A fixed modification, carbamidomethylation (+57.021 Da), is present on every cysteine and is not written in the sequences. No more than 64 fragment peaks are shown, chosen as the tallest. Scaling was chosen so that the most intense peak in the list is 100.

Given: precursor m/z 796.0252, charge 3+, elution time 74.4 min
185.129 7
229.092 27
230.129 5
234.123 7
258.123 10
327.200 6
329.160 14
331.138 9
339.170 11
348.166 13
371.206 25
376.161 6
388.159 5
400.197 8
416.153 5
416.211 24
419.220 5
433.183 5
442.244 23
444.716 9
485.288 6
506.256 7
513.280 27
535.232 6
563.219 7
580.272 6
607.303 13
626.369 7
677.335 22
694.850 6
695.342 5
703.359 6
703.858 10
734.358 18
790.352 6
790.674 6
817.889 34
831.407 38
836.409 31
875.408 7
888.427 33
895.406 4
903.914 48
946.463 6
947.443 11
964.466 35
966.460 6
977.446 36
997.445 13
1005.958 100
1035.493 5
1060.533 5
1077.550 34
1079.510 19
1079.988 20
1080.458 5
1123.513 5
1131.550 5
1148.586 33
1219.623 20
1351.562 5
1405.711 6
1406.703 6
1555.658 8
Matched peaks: 677.335 [y5], 339.170 [y5++], 734.358 [y6], 817.889 [y13++], 790.352 [precursor-NH3+++]
Sequences that fit:
  WSEVSYSYRPEMHGQSWTR - 60%
Probable second peptide in the scan: AIWAALQTQTSNSAK, 2+, precursor 795.42. Ions: 185.129 [b2], 371.206 [b3], 442.244 [b4], 506.256 [y5], 513.280 [b5], 607.303 [y6], 626.369 [b6], 836.409 [y8], 964.466 [y9], 1077.550 [y10], 1148.586 [y11], 1219.623 [y12], 1405.711 [y13]

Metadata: The biological material was derived from Cricetulus griseus. Sample details: strain: CHO-K1 (monoclonal antibody producing); material: cells; medium: SFM-II; treatment: temperature shift to 31 °C. Digest: trypsin. Instrument: Orbitrap Eclipse (fragmentation by HCD).